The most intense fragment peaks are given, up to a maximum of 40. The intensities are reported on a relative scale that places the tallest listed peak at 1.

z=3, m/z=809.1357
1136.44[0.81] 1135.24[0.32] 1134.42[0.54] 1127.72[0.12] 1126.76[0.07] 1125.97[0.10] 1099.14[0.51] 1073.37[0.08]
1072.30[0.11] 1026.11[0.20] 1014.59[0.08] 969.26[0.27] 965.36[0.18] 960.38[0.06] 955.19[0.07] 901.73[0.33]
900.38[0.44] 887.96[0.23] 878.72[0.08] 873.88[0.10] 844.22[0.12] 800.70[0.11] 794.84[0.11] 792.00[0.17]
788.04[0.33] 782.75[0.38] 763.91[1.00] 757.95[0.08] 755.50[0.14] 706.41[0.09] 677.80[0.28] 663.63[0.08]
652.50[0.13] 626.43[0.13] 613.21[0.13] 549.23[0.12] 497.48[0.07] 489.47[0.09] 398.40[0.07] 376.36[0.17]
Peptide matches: {"[TMT6plex]-PAVEIK[TMT6plex]QEGDTFYIK[TMT6plex]": "high"}
Formula: C104[13C]12H184N21[15N]3O31
Theoretical neutral mass: 2424.3873 Da
Error: -0.8 ppm
Intensity explained: 43%
Protein match: Cellular retinoic acid-binding protein 2 (CRABP2, P29373)
Measured neutral mass: 2424.385 Da
Residues whose order the peaks leave open: P1-A2, T11-F12
Explained peaks:
ion	m/z
b10^2	763.91
y5 or y11^2	900.38
b8^2	677.80
b13^2	969.26
b12^2	887.96
y12^2	965.36
y1	376.36
b4	626.43
b7^2	613.21
y3	652.50
y10^2	844.22
b6^2	549.23
y2	489.47
b9^2	706.41
b12-H2O^2	878.72
y13^2	1014.59
b2	398.40
b3	497.48

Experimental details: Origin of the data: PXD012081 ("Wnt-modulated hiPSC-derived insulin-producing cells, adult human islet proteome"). The sample is from Homo sapiens. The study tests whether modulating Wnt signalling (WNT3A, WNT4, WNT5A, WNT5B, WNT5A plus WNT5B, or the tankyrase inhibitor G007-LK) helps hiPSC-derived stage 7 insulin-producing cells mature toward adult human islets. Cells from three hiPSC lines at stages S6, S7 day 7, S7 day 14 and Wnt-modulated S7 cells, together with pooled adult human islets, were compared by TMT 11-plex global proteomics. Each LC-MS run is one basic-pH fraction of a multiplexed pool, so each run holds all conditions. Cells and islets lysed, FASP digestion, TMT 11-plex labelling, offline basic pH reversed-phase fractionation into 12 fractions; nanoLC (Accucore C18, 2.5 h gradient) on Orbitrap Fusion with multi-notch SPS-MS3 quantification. Enzyme: trypsin. The measurements used Orbitrap Fusion as the mass spectrometer and CID for fragmentation. Fragment masses are of low resolution, good to about 0.5 m/z.